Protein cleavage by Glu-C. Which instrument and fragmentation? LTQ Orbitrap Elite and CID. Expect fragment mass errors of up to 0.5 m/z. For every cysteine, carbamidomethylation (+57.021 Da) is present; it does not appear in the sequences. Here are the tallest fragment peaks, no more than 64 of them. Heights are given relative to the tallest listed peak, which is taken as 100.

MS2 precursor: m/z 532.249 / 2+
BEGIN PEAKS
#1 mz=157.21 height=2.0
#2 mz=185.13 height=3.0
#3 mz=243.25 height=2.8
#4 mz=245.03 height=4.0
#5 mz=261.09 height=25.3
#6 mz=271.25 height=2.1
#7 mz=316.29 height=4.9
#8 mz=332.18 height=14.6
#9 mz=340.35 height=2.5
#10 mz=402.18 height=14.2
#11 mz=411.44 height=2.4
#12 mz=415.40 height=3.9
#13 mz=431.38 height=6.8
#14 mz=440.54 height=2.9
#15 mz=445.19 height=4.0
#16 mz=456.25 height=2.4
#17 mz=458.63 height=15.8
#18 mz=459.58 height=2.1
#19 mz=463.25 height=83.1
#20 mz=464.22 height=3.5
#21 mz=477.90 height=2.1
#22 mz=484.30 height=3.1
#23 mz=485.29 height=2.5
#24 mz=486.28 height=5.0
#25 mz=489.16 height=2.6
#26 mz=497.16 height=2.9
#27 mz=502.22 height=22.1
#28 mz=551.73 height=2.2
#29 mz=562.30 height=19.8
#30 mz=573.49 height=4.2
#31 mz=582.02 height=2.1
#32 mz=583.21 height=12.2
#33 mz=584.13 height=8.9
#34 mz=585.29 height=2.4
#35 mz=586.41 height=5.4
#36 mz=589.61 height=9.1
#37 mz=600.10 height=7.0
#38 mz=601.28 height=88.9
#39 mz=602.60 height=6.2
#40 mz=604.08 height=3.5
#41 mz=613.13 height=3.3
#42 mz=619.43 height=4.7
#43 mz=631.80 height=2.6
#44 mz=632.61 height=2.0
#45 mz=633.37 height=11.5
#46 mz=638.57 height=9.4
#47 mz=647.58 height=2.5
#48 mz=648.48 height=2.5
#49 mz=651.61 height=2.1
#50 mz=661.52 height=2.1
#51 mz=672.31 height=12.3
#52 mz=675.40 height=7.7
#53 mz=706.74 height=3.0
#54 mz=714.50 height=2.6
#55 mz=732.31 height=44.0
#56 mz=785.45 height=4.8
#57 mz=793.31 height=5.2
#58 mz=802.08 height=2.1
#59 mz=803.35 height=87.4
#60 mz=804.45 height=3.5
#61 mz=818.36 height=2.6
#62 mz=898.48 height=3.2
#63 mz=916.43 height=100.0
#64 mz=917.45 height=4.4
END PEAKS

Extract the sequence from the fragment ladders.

The neutral mass of the precursor (m/z 532.249, 2+) is 1062.483 Da.

y series, reading in from the C-terminus, initial value water plus a proton (19.018):
y2 261.09: +242.07 = perhaps E + L/I, or K/Q + N (order unknown)
y3 332.18: +71.09 = A
y4 463.25: +131.07 = M
y5 562.30: +99.05 = V
y6 633.37: +71.07 = A
y7 793.31: +159.94 = C(+57.02)
Going from the last y ion to the whole peptide (MH+): 270.18 = perhaps N + R (order unknown)

Start at 1.007 (a proton) and follow the b series from the N-terminus:
b? 271.25: +270.24 = perhaps N + R (order unknown)
b? 502.22: +230.97 = perhaps A + C(+57.02) (order unknown)
b? 601.28: +99.06 = V
b? 732.31: +131.03 = M
b? 803.35: +71.04 = A
b? 916.43: +113.08 = L/I
Step from the final b ion to the whole peptide (MH+ - H2O): 129.05 = E

Partial sequence: [270.24 Da]CAVMALE. L stands for leucine or isoleucine, which have the same mass.

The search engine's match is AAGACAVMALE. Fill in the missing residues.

AAGA weighs 270.133, for the gap of 270.24.
Its calculated mass is 1062.484 Da, and the precursor gives 1062.483.

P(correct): 99%
Identified fragments: 916.43 = b10 | 601.28 = b7 | 803.35 = b9 | 463.25 = y4 | 732.31 = b8 | 261.09 = y2 | 502.22 = b6 | 562.30 = y5 | 332.18 = y3 | 583.21 = b7-18 | 633.37 = y6 | 793.31 = y7 | 917.45 = b10 M+1 | 445.19 = y4-18 | 804.45 = b9 M+1 | 464.22 = y4 M+1 | 898.48 = b10-18 | 484.30 = b6-18 | 271.25 = b4